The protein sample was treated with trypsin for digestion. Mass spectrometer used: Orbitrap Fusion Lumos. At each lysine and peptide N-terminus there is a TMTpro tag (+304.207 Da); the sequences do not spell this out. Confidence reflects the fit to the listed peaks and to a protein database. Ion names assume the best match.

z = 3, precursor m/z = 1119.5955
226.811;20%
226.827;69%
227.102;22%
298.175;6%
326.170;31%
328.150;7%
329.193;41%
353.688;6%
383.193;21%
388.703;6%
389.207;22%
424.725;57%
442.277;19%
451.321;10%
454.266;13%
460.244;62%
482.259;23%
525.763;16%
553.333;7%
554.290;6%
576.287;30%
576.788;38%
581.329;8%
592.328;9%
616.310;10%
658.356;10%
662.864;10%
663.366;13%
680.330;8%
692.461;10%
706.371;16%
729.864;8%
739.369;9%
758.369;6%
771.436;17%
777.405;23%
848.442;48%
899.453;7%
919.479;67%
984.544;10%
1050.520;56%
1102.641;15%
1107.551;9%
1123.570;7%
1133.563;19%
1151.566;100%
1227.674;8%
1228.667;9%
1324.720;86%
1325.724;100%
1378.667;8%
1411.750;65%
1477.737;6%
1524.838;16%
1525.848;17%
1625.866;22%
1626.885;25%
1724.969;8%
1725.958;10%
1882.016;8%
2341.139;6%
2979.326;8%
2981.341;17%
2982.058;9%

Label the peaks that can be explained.
329.193 -> y(3) +PGR; 442.277 -> y(4) +L; 658.356 -> y(6) +SE; 771.436 -> y(7) +L; 984.544 -> y(9) +NV; 1227.674 -> y(12) +GSV; 1324.720 -> y(13) +P; 662.864 -> y(13)++; 1411.750 -> y(14) +S; 1524.838 -> y(15) +L; 592.328 -> b(3) +SAE; 706.371 -> b(4) +N; 777.405 -> b(5) +A; 848.442 -> b(6) +A; 919.479 -> b(7) +A; 1050.520 -> b(8) +M; 1151.566 -> b(9) +T; 554.290 -> y(5)-NH3; 1133.563 -> b(9)-H2O; 1123.570 -> a(9); 227.102 -> PE internal; 298.175 -> LSP internal; 326.170 -> PEV internal; 328.150 -> TPE internal; 383.193 -> PEVG internal; 482.259 -> PEVGV internal; 581.329 -> PEVGVV internal; 663.366 -> y(13)++ isotope; 1228.667 -> y(12) isotope; 1325.724 -> y(13) isotope; 1525.848 -> y(15) isotope

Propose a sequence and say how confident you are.
1. SAENAAAMTPEVGVVTLSPGSVNVLSELPGR, 99%

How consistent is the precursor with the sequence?
Using the theoretical m/z of 1119.5945, one obtains an error of +0.9 ppm.